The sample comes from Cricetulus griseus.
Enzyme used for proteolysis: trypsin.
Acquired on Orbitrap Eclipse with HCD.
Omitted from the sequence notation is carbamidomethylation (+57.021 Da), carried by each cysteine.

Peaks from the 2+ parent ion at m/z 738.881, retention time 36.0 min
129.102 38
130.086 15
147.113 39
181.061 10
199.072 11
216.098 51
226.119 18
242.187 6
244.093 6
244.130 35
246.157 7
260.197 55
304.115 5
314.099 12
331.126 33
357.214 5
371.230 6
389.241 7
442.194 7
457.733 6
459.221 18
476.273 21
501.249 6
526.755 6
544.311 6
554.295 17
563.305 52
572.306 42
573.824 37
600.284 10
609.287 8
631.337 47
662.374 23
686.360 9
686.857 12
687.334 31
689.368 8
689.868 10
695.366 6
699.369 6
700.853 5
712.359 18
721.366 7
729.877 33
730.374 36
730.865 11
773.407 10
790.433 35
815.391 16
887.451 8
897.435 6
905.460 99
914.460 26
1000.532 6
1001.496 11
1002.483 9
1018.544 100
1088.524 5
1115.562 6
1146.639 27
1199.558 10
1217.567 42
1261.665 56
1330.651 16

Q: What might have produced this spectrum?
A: SQDKLDQVSSEIK
Confidence: 0.99

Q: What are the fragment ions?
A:
y(1): 147.113
y(2): 260.197
y(3): 389.241
y(4): 476.273
y(5): 563.305
y(6): 662.374
y(7): 790.433
y(8): 905.460
y(9): 1018.544
y(10): 1146.639
y(10)²⁺: 573.824
y(11): 1261.665
y(11)²⁺: 631.337
y(12)²⁺: 695.366
b(2): 216.098
b(3): 331.126
b(4): 459.221
b(5): 572.306
b(6): 687.334
b(7): 815.391
b(8): 914.460
b(8)²⁺: 457.733
b(9): 1001.496
b(9)²⁺: 501.249
b(10): 1088.524
b(11): 1217.567
b(11)²⁺: 609.287
b(12): 1330.651
y(1)-H2O: 129.102
y(1)-NH3: 130.086
y(2)-H2O: 242.187
y(3)-H2O: 371.230
y(7)-NH3: 773.407
y(8)-H2O: 887.451
y(9)-H2O: 1000.532
y(12)-H2O²⁺: 686.360
y(12)-NH3²⁺: 686.857
b(2)-NH3: 199.072
b(3)-NH3: 314.099
b(4)-NH3: 442.194
b(5)-H2O: 554.295
b(8)-NH3: 897.435
b(11)-H2O: 1199.558
b(11)-H2O²⁺: 600.284
a(5): 544.311
p-H2O²⁺: 729.877
p-NH3²⁺: 730.374
internal-QD: 244.093
internal-DK: 244.130
internal-SSE: 304.115
internal-DKL: 357.214

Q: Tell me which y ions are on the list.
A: y1, y2, y3, y4, y5, y6, y7, y8, y9, y10, y11 and y12.

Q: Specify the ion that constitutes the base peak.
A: It is y(9) at m/z 1018.544: the last 9 residues (LDQVSSEIK), charge 1+.

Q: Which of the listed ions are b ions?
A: b2, b3, b4, b5, b6, b7, b8, b9, b10, b11 and b12.

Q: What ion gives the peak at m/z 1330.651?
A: m/z: 1330.651 | Ion: b(12) | Description: the first 12 residues (SQDKLDQVSSEI), charge 1+